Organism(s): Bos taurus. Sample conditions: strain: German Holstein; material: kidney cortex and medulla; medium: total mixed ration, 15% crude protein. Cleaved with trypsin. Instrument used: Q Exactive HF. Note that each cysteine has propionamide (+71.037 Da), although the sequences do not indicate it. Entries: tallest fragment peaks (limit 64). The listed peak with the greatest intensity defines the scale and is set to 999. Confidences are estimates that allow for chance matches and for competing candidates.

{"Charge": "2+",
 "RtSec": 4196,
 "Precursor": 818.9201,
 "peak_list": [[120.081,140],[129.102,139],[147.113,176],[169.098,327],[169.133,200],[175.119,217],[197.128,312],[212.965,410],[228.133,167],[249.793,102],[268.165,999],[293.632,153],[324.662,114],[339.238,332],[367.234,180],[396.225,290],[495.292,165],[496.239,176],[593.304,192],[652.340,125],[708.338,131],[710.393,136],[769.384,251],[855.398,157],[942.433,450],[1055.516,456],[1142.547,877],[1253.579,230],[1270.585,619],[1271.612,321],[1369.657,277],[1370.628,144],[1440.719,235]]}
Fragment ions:
* 120.081 = immonium F
* 169.098 = PA internal
* 169.133 = a(2)
* 175.119 = y(1)
* 197.128 = b(2)
* 228.133 = VQ internal
* 268.165 = b(3)
* 339.238 = a(4)
* 367.234 = b(4)
* 396.225 = PAVQ internal
* 495.292 = b(5)
* 593.304 = y(4)
* 769.384 = y(13) 2+
* 855.398 = y(6)
* 942.433 = y(7)
* 1055.516 = y(8)
* 1142.547 = y(9)
* 1253.579 = y(10)-NH3
* 1440.719 = y(12)
Candidate sequences:
1. VPAVQSLSFDW(diox)ISR, probability 85%
Chemical formula: C74H113N19O23; Error: -0.0 ppm; Explained intensity: 67%; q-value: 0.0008; Stretches of unproven order: F9-D10, W11-S13